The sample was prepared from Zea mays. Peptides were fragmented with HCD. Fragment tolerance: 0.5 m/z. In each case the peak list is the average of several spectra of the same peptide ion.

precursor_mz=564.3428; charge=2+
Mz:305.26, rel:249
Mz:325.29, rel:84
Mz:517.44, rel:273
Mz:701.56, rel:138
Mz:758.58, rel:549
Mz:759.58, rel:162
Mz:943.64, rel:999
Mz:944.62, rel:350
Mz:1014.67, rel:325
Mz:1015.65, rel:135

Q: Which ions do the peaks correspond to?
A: 305.26 is y3 | 517.44 is y5 | 701.56 is y7 | 758.58 is y8 | 759.58 is y8 isotope | 943.64 is y11 | 944.62 is y11 isotope | 1014.67 is y12 | 1015.65 is y12 isotope

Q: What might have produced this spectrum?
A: LAGGAGAILVSAK (confidence 0.99)

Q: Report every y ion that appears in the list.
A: y3, y5, y7, y8, y11 and y12.

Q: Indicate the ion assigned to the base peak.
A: Assignment for m/z 943.64: y11, i.e. the last 11 residues (GGAGAILVSAK), charge 1+.

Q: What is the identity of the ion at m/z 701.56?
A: That peak, m/z 701.56, is y7: the last 7 residues (AILVSAK), charge 1+.